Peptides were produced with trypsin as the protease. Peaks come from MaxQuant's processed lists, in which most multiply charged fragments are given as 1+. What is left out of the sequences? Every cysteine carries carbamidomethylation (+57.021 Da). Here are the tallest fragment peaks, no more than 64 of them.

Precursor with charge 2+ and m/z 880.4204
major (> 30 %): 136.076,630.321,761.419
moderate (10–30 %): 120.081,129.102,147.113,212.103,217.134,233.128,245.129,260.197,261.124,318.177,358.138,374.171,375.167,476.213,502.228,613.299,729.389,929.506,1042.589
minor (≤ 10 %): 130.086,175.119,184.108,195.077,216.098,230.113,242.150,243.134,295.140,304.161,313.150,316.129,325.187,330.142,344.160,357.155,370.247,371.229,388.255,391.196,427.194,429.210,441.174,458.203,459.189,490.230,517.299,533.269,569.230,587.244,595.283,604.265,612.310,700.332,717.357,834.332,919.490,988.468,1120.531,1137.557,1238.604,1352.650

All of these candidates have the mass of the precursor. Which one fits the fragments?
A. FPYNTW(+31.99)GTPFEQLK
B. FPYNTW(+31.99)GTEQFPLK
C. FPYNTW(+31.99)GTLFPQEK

Candidate A. Tally of matched b and y ions: 10 for A, 8 for B and 7 for C.

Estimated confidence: probable
Fragment matches:
- imm F, 120.081
- y1-18, 129.102
- y1-17, 130.086
- imm Y, 136.076
- y1, 147.113
- a2, 217.134
- b2, 245.129
- y2, 260.197
- y3-18, 370.247
- y3-17, 371.229
- PFE internal, 374.171
- PYN internal, 375.167
- y3, 388.255
- PYNT internal, 476.213
- PFEQ internal, 502.228
- y4, 517.299
- y6, 761.419
- y8, 919.490
- y9-17, 1120.531
- y9, 1137.557
- y10, 1238.604
- y11, 1352.650